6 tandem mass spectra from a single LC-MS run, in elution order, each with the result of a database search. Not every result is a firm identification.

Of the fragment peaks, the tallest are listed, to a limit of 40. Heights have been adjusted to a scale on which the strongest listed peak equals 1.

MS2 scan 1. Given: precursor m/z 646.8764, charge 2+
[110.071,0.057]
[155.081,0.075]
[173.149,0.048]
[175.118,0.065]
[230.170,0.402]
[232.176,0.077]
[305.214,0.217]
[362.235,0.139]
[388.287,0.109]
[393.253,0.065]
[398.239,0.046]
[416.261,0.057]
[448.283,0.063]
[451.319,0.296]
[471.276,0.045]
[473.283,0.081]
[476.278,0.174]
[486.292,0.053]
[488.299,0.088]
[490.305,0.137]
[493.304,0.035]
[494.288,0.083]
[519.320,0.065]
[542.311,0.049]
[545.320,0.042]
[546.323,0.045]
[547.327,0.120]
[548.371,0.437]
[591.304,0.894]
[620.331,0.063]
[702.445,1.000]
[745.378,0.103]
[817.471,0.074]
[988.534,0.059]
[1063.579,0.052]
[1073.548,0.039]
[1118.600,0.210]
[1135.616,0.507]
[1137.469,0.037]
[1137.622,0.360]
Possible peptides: {"[TMTpro]-GNN[Deamidated]GPPK[TMTpro]": "95%"}
PTMs: a TMTpro tag on the N-terminus, deamidation on N3 and a TMTpro tag on K7 | Elemental formula: C44[13C]14H95N11[15N]4O17 | Calculated mass: 1291.7381 Da | Bonds covered: 5 of 6
Fragment matches: 702.445 [y4+] | 591.304 [b3+] | 548.371 [y2+] | 451.319 [y1+] | 305.214 [intact tag] | 476.278 [b2+] | 362.235 [b1+] | 745.378 [b5+] | 155.081 [int. GP] | 817.471 [y5+] | 448.283 [a2+]

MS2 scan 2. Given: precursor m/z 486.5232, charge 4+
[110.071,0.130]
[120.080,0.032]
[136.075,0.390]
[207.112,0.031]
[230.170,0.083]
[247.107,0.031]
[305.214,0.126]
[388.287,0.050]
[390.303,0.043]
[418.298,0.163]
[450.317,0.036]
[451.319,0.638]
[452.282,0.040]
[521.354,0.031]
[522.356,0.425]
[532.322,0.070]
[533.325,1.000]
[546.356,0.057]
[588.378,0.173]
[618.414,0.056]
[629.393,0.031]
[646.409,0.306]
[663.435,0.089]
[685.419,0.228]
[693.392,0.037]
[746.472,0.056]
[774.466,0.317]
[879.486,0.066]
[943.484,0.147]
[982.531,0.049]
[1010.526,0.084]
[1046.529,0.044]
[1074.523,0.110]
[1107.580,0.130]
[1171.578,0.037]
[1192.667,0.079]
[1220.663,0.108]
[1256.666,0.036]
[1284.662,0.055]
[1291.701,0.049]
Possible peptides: {"[TMTpro]-LQM[Oxidation]VEMPLAHK[TMTpro] + a sodium ion in place of a proton (+21.982 Da) (site open)": "90%"}
Fragment matches: 451.319 [y1+] | 588.378 [y2+] | 418.298 [b1+] | 943.484 [b5+] | 1107.580 [b7-CH4SO+] | 110.071 [Imm-H] | 305.214 [intact tag] | 1074.523 [b6+] | 1220.663 [b8-CH4SO+] | 1010.526 [b6-CH4SO+] | 879.486 [b5-CH4SO+] | 546.356 [b2+] | 1284.662 [b8+] | 1291.701 [b9-CH4SO+] | 1046.529 [a6+] | 390.303 [a1+] | 693.392 [b3+] | 1171.578 [b7+] | 1256.666 [a8+] | 629.393 [b3-CH4SO+]

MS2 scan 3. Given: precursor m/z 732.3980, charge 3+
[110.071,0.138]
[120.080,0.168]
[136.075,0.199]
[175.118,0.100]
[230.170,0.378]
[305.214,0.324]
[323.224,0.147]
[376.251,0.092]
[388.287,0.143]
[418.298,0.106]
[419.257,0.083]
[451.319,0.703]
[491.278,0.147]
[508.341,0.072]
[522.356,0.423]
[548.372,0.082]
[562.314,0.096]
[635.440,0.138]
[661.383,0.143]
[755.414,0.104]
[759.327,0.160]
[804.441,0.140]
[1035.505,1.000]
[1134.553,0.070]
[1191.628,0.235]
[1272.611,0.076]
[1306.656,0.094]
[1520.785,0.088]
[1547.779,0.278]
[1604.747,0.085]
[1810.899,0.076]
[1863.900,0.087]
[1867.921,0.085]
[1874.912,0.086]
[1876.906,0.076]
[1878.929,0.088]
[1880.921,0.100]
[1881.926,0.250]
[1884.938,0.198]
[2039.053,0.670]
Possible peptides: {"[TMTpro]-ADAITLDGGAIYEAGK[TMTpro] + a sodium ion in place of a proton (+21.982 Da) (site open)": "90%"}
Fragment matches: 451.319 [y1+] | 305.214 [intact tag] | 1191.628 [y9+] | 136.075 [Imm-Y] | 491.278 [b2+] | 562.314 [b3+] | 1306.656 [y10+] | 376.251 [b1+] | 1520.785 [y12+] | 508.341 [y2+]

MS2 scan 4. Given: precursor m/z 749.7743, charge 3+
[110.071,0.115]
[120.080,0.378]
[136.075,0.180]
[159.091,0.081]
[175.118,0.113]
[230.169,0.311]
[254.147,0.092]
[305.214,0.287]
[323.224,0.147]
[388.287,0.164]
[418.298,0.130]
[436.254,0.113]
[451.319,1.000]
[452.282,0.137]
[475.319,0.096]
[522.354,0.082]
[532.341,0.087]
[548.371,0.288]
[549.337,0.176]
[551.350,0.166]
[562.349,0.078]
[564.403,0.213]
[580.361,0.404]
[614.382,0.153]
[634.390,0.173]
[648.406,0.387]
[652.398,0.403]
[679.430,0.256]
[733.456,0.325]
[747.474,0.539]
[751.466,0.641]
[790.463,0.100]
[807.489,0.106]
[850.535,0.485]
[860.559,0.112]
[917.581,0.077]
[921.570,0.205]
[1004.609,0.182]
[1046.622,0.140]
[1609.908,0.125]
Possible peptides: {"[TMTpro]-FVTVVATFGNVQVEK[TMTpro] with an M+1 precursor": "99%"}
PTMs: a TMTpro tag on the N-terminus and a TMTpro tag on K15 | Elemental formula: C92[13C]14H170N20[15N]4O28 | Calculated mass: 2245.2967 Da | Bonds covered: 10 of 14
Fragment matches: 451.319 [y1+] | 751.466 [b4+] | 850.535 [b5+] | 580.361 [y2+] | 652.398 [b3+] | 120.080 [Imm-F] | 733.456 [b4-H2O+] | 305.214 [intact tag] | 679.430 [y3+] | 921.570 [b6+] | 1004.609 [b7-H2O+] | 634.390 [b3-H2O+] | 551.350 [b2+] | 452.282 [b1+] | 807.489 [y4+] | 790.463 [y4-NH3+] | 562.349 [y2-H2O+]

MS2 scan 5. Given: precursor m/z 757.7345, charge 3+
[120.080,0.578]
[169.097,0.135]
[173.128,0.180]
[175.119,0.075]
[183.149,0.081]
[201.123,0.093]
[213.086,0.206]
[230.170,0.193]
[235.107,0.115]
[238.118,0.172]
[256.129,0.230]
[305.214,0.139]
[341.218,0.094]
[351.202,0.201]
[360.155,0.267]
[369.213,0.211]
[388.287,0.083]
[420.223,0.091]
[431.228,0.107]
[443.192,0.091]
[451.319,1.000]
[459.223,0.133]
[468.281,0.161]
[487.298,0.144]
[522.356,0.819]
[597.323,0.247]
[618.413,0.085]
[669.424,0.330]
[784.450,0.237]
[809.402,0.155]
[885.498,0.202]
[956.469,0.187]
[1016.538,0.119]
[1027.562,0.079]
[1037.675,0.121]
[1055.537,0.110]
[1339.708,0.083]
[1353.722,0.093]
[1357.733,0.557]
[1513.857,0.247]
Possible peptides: {"SLPASLVEPDFVMTDFAK[TMTpro]": "90%"}
PTMs: a TMTpro tag on K18 | Elemental formula: C98[13C]7H164N20[15N]2O31S | Calculated mass: 2270.1829 Da | Bonds covered: 8 of 17
Fragment matches: 451.319 [y1+] | 522.356 [y2+] | 120.080 [Imm-F] | 669.424 [y3+] | 360.155 [int. PDF] | 597.323 [int. PASLVE] | 784.450 [y4+] | 256.129 [int. PAS] | 369.213 [b4+] | 213.086 [int. PD] | 885.498 [y5+] | 351.202 [b4-H2O+] | 173.128 [a2+] | 238.118 [int. PAS-H2O] | 468.281 [int. PASLV] | 305.214 [intact tag] | 169.097 [int. PA] | 459.223 [int. PDFV] | 1016.538 [y6+] | 341.218 [a4+] | 201.123 [b2+]

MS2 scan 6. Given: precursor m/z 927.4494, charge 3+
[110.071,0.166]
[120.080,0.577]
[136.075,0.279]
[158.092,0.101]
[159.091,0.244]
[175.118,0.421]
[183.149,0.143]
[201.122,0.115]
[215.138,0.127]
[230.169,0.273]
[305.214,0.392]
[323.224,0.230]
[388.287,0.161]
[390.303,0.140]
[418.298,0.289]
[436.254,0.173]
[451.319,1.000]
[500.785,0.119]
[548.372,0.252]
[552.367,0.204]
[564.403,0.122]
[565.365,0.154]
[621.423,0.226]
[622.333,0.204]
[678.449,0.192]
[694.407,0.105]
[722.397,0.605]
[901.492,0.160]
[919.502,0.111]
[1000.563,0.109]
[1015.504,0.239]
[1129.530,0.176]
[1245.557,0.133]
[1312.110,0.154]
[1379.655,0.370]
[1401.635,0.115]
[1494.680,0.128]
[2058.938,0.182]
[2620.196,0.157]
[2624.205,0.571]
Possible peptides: {"[TMTpro]-IFELGLGDDDGNLEEDFITWR with a sodium ion in place of a proton (+21.982 Da); the site is not settled": "40%", "something unlisted": "60%"}
Fragment matches: 722.397 [y5+] | 120.080 [Imm-F] | 175.118 [y1+] | 305.214 [intact tag] | 1379.655 [y11+] | 418.298 [b1+] | 159.091 [Imm-W] | 2058.938 [b16+] | 565.365 [b2+] | 390.303 [a1+] | 1494.680 [y12+] | 694.407 [b3+] | 158.092 [y1-NH3+]

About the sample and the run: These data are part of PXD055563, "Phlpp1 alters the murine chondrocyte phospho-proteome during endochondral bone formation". Taxon: Mus musculus. The sample: material: chondrocytes; extract: total protein (unenriched); fraction: 12. The peptides result from digestion with trypsin. The measurements were made on Orbitrap Fusion Lumos.